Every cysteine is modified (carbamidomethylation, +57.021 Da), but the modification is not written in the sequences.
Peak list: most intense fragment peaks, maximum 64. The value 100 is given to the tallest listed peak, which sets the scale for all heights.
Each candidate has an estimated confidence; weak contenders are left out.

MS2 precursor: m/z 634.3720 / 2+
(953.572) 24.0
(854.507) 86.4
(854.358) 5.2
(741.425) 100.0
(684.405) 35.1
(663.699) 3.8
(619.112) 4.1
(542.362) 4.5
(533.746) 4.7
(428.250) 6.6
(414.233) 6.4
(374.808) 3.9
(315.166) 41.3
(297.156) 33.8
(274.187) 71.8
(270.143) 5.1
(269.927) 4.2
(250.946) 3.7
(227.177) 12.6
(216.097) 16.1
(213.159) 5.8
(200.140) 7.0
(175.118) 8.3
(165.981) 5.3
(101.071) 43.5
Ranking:
  VSQVLGPVVDVR (confidence 99%)
Modified residues: none
Elemental formula: C56H98N16O17
Calculated mass: 1266.7296 Da
Precursor error: -0.1 ppm
Explained intensity: 88%
Protein: ATP synthase subunit beta (atpD, A0AAP7N8E0)
Protein's organism: Bacillus amyloliquefaciens
Observed mass: 1266.729 Da
Order not fixed by the main ion series: V1-Q3, P7-D10
What each peak is:
| m/z | ion |
|---|---|
| 741.425 | y7 |
| 854.507 | y8 |
| 274.187 | y2 |
| 101.071 | Q immonium |
| 315.166 | b3 |
| 684.405 | y6 |
| 297.156 | b3-H2O |
| 953.572 | y9 |
| 216.097 | int(SQ) |
| 175.118 | y1 |
| 428.250 | int(SQVL) |
| 414.233 | b4 |
| 213.159 | int(VL) |

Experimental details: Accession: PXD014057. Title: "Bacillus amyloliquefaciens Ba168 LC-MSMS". The sample is from Bacillus amyloliquefaciens. Sample details: strain: Ba168 (CGMCC 6462); material: culture supernatant proteins; medium: inorganic nitrogen medium (glucose, ammonium sulfate); time: 72 h; extract: ammonium sulfate precipitate, tryptic digest. The proteins were cleaved with trypsin. Acquired on Q Exactive.